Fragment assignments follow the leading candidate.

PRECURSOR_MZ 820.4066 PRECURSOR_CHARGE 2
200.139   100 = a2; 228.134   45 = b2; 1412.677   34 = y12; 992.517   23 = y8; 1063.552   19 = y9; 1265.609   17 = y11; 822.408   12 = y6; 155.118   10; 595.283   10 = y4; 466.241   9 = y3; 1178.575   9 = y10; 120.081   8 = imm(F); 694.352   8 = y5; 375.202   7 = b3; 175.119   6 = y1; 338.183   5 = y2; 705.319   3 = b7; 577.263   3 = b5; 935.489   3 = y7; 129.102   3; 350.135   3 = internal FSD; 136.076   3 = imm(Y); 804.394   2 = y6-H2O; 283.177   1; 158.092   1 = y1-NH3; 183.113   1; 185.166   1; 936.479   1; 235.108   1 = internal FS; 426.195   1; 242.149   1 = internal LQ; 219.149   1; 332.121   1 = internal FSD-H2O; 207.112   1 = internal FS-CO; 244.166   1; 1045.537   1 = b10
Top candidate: [Carbamidomethyl]-AVFSDAGLQVEQYR
P(correct): 65%
Lower-ranked matches: none of these (35%)

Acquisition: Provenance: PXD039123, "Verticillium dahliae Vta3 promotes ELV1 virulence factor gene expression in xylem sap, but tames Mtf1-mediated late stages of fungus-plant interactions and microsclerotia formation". Organism of origin: Verticillium dahliae JR2. Experimental condition: strain: JR2; material: mycelium; medium: potato dextrose medium; time: 5 days growth; extract: GFP-Trap pull-down eluate. Digestion protease: trypsin. The measurements were made on Q Exactive HF. Fragment m/z values are singly charged equivalents where a charge could be assigned, and as recorded otherwise.